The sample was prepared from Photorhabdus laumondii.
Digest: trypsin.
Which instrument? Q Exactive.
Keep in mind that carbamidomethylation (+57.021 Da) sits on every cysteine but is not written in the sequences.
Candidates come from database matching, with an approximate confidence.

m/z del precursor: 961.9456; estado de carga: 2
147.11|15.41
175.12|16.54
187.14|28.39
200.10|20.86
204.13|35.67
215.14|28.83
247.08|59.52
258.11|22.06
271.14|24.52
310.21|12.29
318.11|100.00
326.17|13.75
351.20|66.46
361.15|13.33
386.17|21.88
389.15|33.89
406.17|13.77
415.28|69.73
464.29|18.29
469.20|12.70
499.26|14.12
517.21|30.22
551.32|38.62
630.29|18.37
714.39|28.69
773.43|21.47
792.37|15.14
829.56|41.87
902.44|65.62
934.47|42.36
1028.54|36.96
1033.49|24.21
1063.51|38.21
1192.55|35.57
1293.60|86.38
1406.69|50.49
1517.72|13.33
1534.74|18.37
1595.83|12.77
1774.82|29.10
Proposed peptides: {"MDAAQLTEEGYYSIFGK": "secure, 99%"}
Modifications: none; Calculated mass: 1921.8768 Da; Mass error: -0.1 ppm; Source protein: Aconitate hydratase B (acnB, A0A6L9JHQ3); Location: 743-759; Protein's organism: Photorhabdus laumondii; Neutral mass: 1921.877 Da
Matched peaks: 147.11 = y1; 187.14 = int LT-28; 200.10 = int AQ; 204.13 = y2; 215.14 = int LT; 247.08 = b2; 258.11 = int DAA; 271.14 = int AAQ; 318.11 = b3; 351.20 = y3; 361.15 = a4; 386.17 = int DAAQ; 389.15 = b4; 464.29 = y4; 517.21 = b5; 551.32 = y5; 630.29 = b6; 714.39 = y6; 934.47 = y8; 1063.51 = y9; 1192.55 = y10; 1293.60 = y11; 1406.69 = y12; 1517.72 = y13-17; 1534.74 = y13; 1774.82 = y16-17